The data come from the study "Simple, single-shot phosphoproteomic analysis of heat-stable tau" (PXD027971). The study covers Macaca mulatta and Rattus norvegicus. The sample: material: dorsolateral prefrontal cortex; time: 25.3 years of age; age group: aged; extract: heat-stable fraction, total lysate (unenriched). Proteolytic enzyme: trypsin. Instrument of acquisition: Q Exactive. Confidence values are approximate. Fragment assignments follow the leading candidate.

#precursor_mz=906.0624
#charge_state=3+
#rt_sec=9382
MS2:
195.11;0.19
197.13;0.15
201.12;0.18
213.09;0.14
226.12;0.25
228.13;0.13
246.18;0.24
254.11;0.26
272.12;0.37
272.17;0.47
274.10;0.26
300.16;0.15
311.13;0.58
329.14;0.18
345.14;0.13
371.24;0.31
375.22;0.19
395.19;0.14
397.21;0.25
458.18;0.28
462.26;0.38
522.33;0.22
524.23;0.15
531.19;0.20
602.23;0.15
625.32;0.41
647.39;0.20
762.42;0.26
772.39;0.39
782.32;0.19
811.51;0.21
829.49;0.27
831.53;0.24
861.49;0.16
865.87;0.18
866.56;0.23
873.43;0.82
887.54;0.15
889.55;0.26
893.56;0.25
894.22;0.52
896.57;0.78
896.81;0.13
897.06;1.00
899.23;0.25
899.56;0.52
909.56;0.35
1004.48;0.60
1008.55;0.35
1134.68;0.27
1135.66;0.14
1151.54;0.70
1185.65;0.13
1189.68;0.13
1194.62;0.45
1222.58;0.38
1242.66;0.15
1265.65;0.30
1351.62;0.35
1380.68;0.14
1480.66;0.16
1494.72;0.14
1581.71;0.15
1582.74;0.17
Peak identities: y7 (873.43); y9 (1151.54); y8 (1004.48); b4-H2O (311.13); y5 (625.32); y6 (772.39); y4 (462.26); y10 (1222.58); b3 (272.12); y11 (1351.62); b5 (458.18); b3-H2O (254.11); y2 (246.18); y3 (375.22); b4 (329.14); y12 (1480.66); y13 (1581.71); internal-ASGE (345.14)
Top candidate: (ac)-AASGESGTSGSGGSTEEAFMTFYSEVK
ID confidence: very likely, 90%
Alternative assignments: none close
Modified residues: acetylation on the N-terminus
Elemental formula: C114H170N28O47S
Theoretical neutral mass: 2715.1494 Da
Mass error: +5.9 ppm
Intensity explained: 36%
Bond coverage: 15 of 26
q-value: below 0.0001
Observed mass: 2715.165 Da